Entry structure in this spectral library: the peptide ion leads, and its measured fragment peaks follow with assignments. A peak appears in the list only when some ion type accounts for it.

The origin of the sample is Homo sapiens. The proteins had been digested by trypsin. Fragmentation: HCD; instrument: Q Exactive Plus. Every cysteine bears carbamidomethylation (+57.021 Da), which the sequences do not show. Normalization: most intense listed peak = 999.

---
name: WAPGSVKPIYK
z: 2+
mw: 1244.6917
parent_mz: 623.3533
MZ: [129.10,130.09,136.08,147.11,159.09,224.10,230.13,242.11,258.12,310.18,446.27,469.28,485.79,494.79,520.31,530.31,834.51,891.53,988.58]
intensity: [229,102,245,177,114,61,207,68,111,123,75,83,124,999,232,89,55,171,277]
annotation: ["y1-H2O","y1-NH3","imm Y","y1","imm W","PGS-H2O internal","a2","PGS internal","b2","y2","y8++","PGSVK internal","y9-H2O++","y9++","y4","y10++","y7","y8","y9"]
Conf.: 99%